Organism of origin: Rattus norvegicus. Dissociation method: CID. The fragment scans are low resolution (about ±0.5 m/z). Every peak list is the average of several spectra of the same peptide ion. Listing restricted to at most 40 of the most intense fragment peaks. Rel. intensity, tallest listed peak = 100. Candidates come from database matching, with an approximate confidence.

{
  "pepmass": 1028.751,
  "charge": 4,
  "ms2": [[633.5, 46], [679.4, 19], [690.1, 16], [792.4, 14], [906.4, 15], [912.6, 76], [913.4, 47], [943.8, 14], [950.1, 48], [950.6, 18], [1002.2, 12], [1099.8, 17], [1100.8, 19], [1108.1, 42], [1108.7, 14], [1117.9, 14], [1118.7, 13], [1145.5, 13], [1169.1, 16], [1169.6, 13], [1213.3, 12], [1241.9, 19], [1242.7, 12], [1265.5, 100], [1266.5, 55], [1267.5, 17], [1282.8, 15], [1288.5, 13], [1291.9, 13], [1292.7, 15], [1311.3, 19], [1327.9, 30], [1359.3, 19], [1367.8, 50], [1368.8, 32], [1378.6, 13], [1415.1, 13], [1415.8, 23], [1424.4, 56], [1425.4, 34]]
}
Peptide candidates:
#1 SYSGPQIDILIDQGKDDEFLSNGQLLPDNFIAAC(cam)TEK	60%
Ions assigned: 1265.5 y11, 1424.4 b26²⁺, 1266.5 y11 iso1, 1367.8 b25²⁺, 633.5 y11²⁺, 679.4 y6, 1311.3 b24²⁺, 690.1 y12²⁺, 1117.9 b20²⁺, 792.4 y7, 1169.6 b11-H2O, 1378.6 y12